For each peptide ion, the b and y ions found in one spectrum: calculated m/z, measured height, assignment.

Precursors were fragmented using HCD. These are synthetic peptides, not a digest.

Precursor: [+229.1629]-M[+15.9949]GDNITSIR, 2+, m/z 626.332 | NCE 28
mz 175.12 abund 0.75 <y1>
mz 549.25 abund 0.75 <b3>
mz 703.41 abund 1.00 <y6>
mz 875.46 abund 0.25 <y8>

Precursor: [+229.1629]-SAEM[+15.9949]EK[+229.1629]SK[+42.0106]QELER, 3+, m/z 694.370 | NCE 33
mz 175.12 abund 1.00 <y1>
mz 304.16 abund 0.04 <y2>
mz 317.20 abund 0.13 <b1>
mz 388.24 abund 0.10 <b2>
mz 417.25 abund 0.34 <y3>
mz 517.28 abund 0.22 <b3>
mz 575.81 abund 0.21 <b6^2>
mz 619.33 abund 0.13 <b7^2>
mz 644.87 abund 0.63 <y8^2>
mz 674.35 abund 0.25 <y5>
mz 704.38 abund 0.23 <b8^2>
mz 709.40 abund 0.19 <y9^2>
mz 768.41 abund 0.21 <b9^2>
mz 782.91 abund 0.10 <y10^2>
mz 793.36 abund 0.06 <b5>
mz 832.93 abund 0.45 <b10^2>
mz 844.45 abund 0.06 <y6>
mz 847.44 abund 0.05 <y11^2>
mz 889.47 abund 0.15 <b11^2>
mz 931.48 abund 0.93 <y7>
mz 954.00 abund 0.50 <b12^2>

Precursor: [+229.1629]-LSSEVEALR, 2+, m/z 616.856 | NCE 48
mz 175.12 abund 1.00 <y1>
mz 288.20 abund 0.13 <y2>
mz 343.25 abund 0.25 <b1>
mz 359.24 abund 0.30 <y3>
mz 430.29 abund 0.16 <b2>
mz 488.28 abund 0.04 <y4>
mz 517.32 abund 0.17 <b3>
mz 587.35 abund 0.10 <y5>
mz 646.36 abund 0.62 <b4>
mz 716.39 abund 0.02 <y6>
mz 745.43 abund 0.18 <b5>
mz 803.43 abund 0.02 <y7>
mz 874.47 abund 0.13 <b6>
mz 890.46 abund 0.05 <y8>
mz 945.51 abund 0.02 <b7>

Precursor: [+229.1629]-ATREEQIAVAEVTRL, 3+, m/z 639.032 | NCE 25
mz 132.10 abund 0.04 <y1>
mz 279.68 abund 0.07 <b3^2>
mz 288.20 abund 0.06 <y2>
mz 301.21 abund 0.03 <b1>
mz 344.20 abund 0.11 <b4^2>
mz 389.25 abund 0.05 <y3>
mz 408.72 abund 0.68 <b5^2>
mz 472.75 abund 0.25 <b6^2>
mz 488.32 abund 0.41 <y4>
mz 529.30 abund 0.34 <b7^2>
mz 564.81 abund 0.49 <b8^2>
mz 614.35 abund 0.66 <b9^2>
mz 614.85 abund 0.36 <y11^2>
mz 649.87 abund 0.38 <b10^2>
mz 688.40 abund 0.42 <y6>
mz 714.39 abund 1.00 <b11^2>
mz 763.92 abund 0.24 <b12^2>
mz 787.47 abund 0.26 <y7>
mz 814.45 abund 0.11 <b13^2>
mz 858.50 abund 0.33 <y8>
mz 971.59 abund 0.10 <y9>
mz 1099.65 abund 0.12 <y10>

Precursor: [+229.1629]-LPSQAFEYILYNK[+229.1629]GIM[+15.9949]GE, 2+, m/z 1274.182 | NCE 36
mz 343.25 abund 1.00 <b1>
mz 352.12 abund 0.02 <y3>
mz 440.31 abund 0.04 <b2>
mz 527.34 abund 0.07 <b3>
mz 655.40 abund 0.16 <b4>
mz 726.43 abund 0.15 <b5>
mz 873.50 abund 0.07 <b6>
mz 879.48 abund 0.04 <y6>
mz 993.52 abund 0.05 <y7>
mz 1002.55 abund 0.14 <b7>
mz 1013.57 abund 0.08 <b13^2>
mz 1042.09 abund 0.11 <b14^2>
mz 1098.63 abund 0.07 <b15^2>
mz 1156.59 abund 0.04 <y8>
mz 1165.61 abund 0.11 <b8>
mz 1269.67 abund 0.03 <y9>
mz 1278.69 abund 0.08 <b9>
mz 1382.76 abund 0.01 <y10>
mz 1391.78 abund 0.05 <b10>
mz 1554.84 abund 0.01 <b11>

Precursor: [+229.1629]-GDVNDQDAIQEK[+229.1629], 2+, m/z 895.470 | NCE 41
mz 287.19 abund 0.13 <b1>
mz 376.28 abund 0.42 <y1>
mz 402.22 abund 1.00 <b2>
mz 501.29 abund 0.18 <b3>
mz 505.32 abund 0.21 <y2>
mz 615.33 abund 0.18 <b4>
mz 633.38 abund 0.25 <y3>
mz 730.36 abund 0.49 <b5>
mz 746.46 abund 0.07 <y4>
mz 817.50 abund 0.12 <y5>
mz 858.42 abund 0.07 <b6>
mz 932.53 abund 0.03 <y6>
mz 973.44 abund 0.38 <b7>
mz 1044.48 abund 0.16 <b8>
mz 1060.58 abund 0.02 <y7>
mz 1157.56 abund 0.04 <b9>
mz 1175.61 abund 0.02 <y8>
mz 1285.62 abund 0.01 <b10>

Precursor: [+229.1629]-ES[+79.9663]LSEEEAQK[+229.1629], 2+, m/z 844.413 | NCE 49
mz 359.21 abund 1.00 <b1>
mz 376.28 abund 0.54 <y1>
mz 504.33 abund 0.17 <y2>
mz 575.37 abund 0.18 <y3>
mz 704.41 abund 0.05 <y4>
mz 833.46 abund 0.04 <y5>

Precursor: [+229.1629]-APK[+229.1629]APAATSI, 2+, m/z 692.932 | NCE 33
mz 132.10 abund 0.02 <y1>
mz 219.13 abund 0.10 <y2>
mz 301.21 abund 0.69 <b1>
mz 320.18 abund 0.03 <y3>
mz 391.22 abund 0.01 <y4>
mz 398.26 abund 0.01 <b2>
mz 462.31 abund 0.05 <b5^2>
mz 497.83 abund 0.51 <b6^2>
mz 533.34 abund 0.83 <b7^2>
mz 542.83 abund 0.08 <y9^2>
mz 559.31 abund 0.14 <y6>
mz 583.87 abund 1.00 <b8^2>
mz 627.38 abund 0.68 <b9^2>
mz 630.35 abund 0.04 <y7>
mz 755.52 abund 0.05 <b3>
mz 826.56 abund 0.12 <b4>
mz 987.60 abund 0.01 <y8>
mz 994.64 abund 0.03 <b6>
mz 1065.68 abund 0.05 <b7>
mz 1084.66 abund 0.43 <y9>
mz 1166.73 abund 0.02 <b8>

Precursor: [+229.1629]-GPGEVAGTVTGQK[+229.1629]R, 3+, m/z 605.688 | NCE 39
mz 175.12 abund 0.83 <y1>
mz 287.19 abund 0.61 <b1>
mz 359.23 abund 0.13 <y4^2>
mz 409.76 abund 0.13 <y5^2>
mz 441.27 abund 0.13 <b3>
mz 459.29 abund 0.13 <y6^2>
mz 509.81 abund 0.09 <y7^2>
mz 532.38 abund 0.04 <y2>
mz 538.32 abund 0.13 <y8^2>
mz 570.31 abund 1.00 <b4>
mz 573.84 abund 0.26 <y9^2>
mz 623.38 abund 0.30 <y10^2>
mz 669.38 abund 0.48 <b5>
mz 687.90 abund 0.04 <y11^2>
mz 716.41 abund 0.09 <y12^2>
mz 717.46 abund 0.13 <y4>
mz 740.41 abund 0.22 <b6>
mz 764.94 abund 0.43 <y13^2>
mz 797.44 abund 0.22 <b7>
mz 818.50 abund 0.30 <y5>
mz 820.97 abund 0.35 <b13^2>
mz 898.48 abund 0.22 <b8>
mz 917.57 abund 0.09 <y6>
mz 997.55 abund 0.04 <b9>
mz 1075.64 abund 0.17 <y8>
mz 1146.68 abund 0.17 <y9>
mz 1245.75 abund 0.04 <y10>

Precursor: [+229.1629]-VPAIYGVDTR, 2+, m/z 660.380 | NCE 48
mz 175.12 abund 0.26 <y1>
mz 276.17 abund 1.00 <y2>
mz 329.24 abund 0.29 <b1>
mz 391.19 abund 0.02 <y3>
mz 426.29 abund 0.03 <b2>
mz 497.33 abund 0.10 <b3>
mz 547.28 abund 0.02 <y5>
mz 610.41 abund 0.05 <b4>
mz 710.35 abund 0.02 <y6>
mz 830.50 abund 0.01 <b6>
mz 894.47 abund 0.01 <y8>
mz 991.52 abund 0.05 <y9>

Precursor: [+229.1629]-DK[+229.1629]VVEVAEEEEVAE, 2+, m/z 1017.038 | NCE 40
mz 148.06 abund 0.15 <y1>
mz 219.10 abund 0.18 <y2>
mz 345.20 abund 0.23 <b1>
mz 600.37 abund 0.92 <b7^2>
mz 664.89 abund 1.00 <b8^2>
mz 702.46 abund 0.18 <b2>
mz 729.42 abund 0.70 <b9^2>
mz 793.94 abund 0.33 <b10^2>
mz 801.52 abund 0.21 <b3>
mz 858.46 abund 0.08 <b11^2>
mz 900.59 abund 0.15 <b4>
mz 1029.63 abund 0.33 <b5>
mz 1128.70 abund 0.11 <b6>
mz 1199.74 abund 0.08 <b7>
mz 1328.78 abund 0.05 <b8>

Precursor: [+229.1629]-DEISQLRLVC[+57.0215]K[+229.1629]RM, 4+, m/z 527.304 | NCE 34
mz 150.06 abund 0.06 <y1>
mz 306.16 abund 0.02 <y2>
mz 332.21 abund 0.04 <y3^2>
mz 345.20 abund 0.31 <b1>
mz 412.23 abund 0.06 <y4^2>
mz 435.60 abund 0.06 <y8^3>
mz 461.76 abund 0.16 <y5^2>
mz 474.24 abund 1.00 <b2>
mz 478.29 abund 0.04 <y9^3>
mz 507.30 abund 0.06 <y10^3>
mz 518.30 abund 0.45 <y6^2>
mz 536.30 abund 0.18 <b7^2>
mz 544.99 abund 0.38 <y11^3>
mz 587.32 abund 0.44 <b3>
mz 588.01 abund 0.37 <y12^3>
mz 592.85 abund 0.09 <b8^2>
mz 596.35 abund 0.02 <y7^2>
mz 601.02 abund 0.24 <b11^3>
mz 642.38 abund 0.06 <b9^2>
mz 674.36 abund 0.13 <b4>
mz 722.40 abund 0.02 <b10^2>
mz 760.44 abund 0.03 <y10^2>
mz 802.41 abund 0.10 <b5>
mz 881.51 abund 0.03 <y12^2>
mz 915.50 abund 0.02 <b6>

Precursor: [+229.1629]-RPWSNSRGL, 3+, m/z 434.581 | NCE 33
mz 132.10 abund 0.21 <y1>
mz 189.12 abund 0.32 <y2>
mz 193.64 abund 0.32 <b1^2>
mz 335.21 abund 0.05 <b3^2>
mz 378.72 abund 0.11 <b4^2>
mz 386.27 abund 0.11 <b1>
mz 432.26 abund 0.47 <y4>
mz 435.74 abund 0.32 <b5^2>
mz 458.74 abund 0.16 <y8^2>
mz 479.26 abund 0.37 <b6^2>
mz 546.30 abund 0.84 <y5>
mz 633.33 abund 1.00 <y6>
mz 819.41 abund 0.16 <y7>
mz 916.46 abund 0.21 <y8>

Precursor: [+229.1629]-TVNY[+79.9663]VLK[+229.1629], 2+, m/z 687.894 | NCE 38
mz 331.22 abund 0.79 <b1>
mz 376.28 abund 1.00 <y1>
mz 430.29 abund 0.46 <b2>
mz 489.36 abund 0.55 <y2>
mz 544.33 abund 0.31 <b3>
mz 588.43 abund 0.29 <y3>
mz 787.36 abund 0.26 <b4>
mz 831.46 abund 0.10 <y4>
mz 886.43 abund 0.23 <b5>
mz 945.50 abund 0.20 <y5>
mz 999.51 abund 0.16 <b6>
mz 1044.57 abund 0.13 <y6>